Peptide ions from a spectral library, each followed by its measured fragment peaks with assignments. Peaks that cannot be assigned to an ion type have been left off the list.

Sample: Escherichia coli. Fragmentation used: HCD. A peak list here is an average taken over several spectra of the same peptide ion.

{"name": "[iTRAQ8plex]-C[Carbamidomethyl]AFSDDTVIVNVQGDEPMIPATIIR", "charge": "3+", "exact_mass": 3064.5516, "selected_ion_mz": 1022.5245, "mz_values": [101.072, 169.098, 175.120, 186.125, 201.107, 213.161, 214.120, 229.101, 270.146, 288.204, 305.210, 465.243, 536.279, 670.429, 683.351, 885.411, 1000.438, 1011.608, 1083.475, 1101.486, 1140.650, 1182.548, 1200.558, 1312.701, 1412.721, 1440.762], "intensity_values": [10.6, 9.5, 28.6, 15.2, 12.2, 10.1, 26.8, 18.5, 9.7, 9.5, 15.3, 18.1, 14.1, 100.0, 18.5, 11.9, 21.8, 59.3, 26.3, 33.7, 16.9, 12.5, 54.9, 30.2, 11.5, 16.6], "assignment": ["immonium Q", "internal PA", "y1+", "internal VN-CO", "internal PM-CO", "internal VI", "internal VN", "internal PM", "internal PAT", "y2+", "whole tag", "b1+", "b2+", "y6+", "b3+", "b5+", "b6+", "y9+", "b7-H2O+", "b7+", "y10+", "b8-H2O+", "b8+", "y12+", "b10+", "y13+"]}
Confidence in the match: firm

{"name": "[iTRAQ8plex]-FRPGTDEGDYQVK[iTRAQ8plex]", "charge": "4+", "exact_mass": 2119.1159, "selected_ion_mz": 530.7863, "mz_values": [101.072, 136.077, 305.212, 451.319, 452.329, 489.772, 550.388, 554.294, 582.805, 591.363, 640.319, 661.422, 721.852, 785.882, 1279.630], "intensity_values": [15.4, 100.0, 4.4, 47.1, 7.1, 20.6, 18.9, 9.5, 8.6, 3.4, 92.6, 5.5, 7.2, 3.7, 7.3], "assignment": ["immonium Q", "immonium Y", "whole tag", "y1+", "y1+ iso1", "b6++", "y2+", "b7++", "b8++", "b2-NH3+", "b9++", "y3-NH3+", "b10++", "b11++", "b9+"]}
Confidence in the match: firm

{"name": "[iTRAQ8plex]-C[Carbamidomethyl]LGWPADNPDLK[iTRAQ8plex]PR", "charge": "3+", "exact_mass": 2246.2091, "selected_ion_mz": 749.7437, "mz_values": [159.093, 175.120, 272.174, 305.211, 409.282, 465.243, 515.322, 572.344, 635.350, 713.906, 793.433, 817.559, 821.429, 1029.634, 1426.806], "intensity_values": [100.0, 64.5, 47.8, 72.1, 59.8, 64.0, 42.1, 50.4, 77.5, 45.2, 38.2, 35.5, 43.3, 41.9, 43.8], "assignment": ["immonium W", "y1+", "y2+", "whole tag", "y4++", "b1+", "y6++", "y7++", "b3+", "y10++", "a4+", "y4+", "b4+", "y6+", "y10+"]}
Confidence in the match: firm

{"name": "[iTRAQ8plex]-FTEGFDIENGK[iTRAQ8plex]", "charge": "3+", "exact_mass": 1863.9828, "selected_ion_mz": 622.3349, "mz_values": [102.056, 305.212, 451.321, 452.279, 508.342, 682.376, 734.404, 739.398, 751.430, 1001.494], "intensity_values": [50.6, 53.5, 41.4, 54.5, 51.3, 28.3, 20.0, 42.3, 21.5, 100.0], "assignment": ["immonium E", "whole tag", "y1+", "b1+", "y2+", "b3+", "y4-NH3+", "b4+", "y4+", "b6+"]}
Confidence in the match: firm

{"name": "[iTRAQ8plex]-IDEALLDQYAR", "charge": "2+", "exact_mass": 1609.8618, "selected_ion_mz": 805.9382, "mz_values": [136.076, 158.093, 175.119, 305.209, 390.300, 418.294, 533.321, 537.279, 662.362, 733.395, 765.388, 949.510, 1074.597, 1078.558, 1193.582], "intensity_values": [25.7, 9.9, 55.6, 30.9, 9.9, 54.9, 51.6, 100.0, 13.2, 24.3, 14.7, 21.1, 9.4, 40.1, 55.3], "assignment": ["immonium Y", "y1-NH3+", "y1+", "whole tag", "a1+", "b1+", "b2+", "y4+", "b3+", "b4+", "y6+", "y8+", "b7+", "y9+", "y10+"]}
Confidence in the match: firm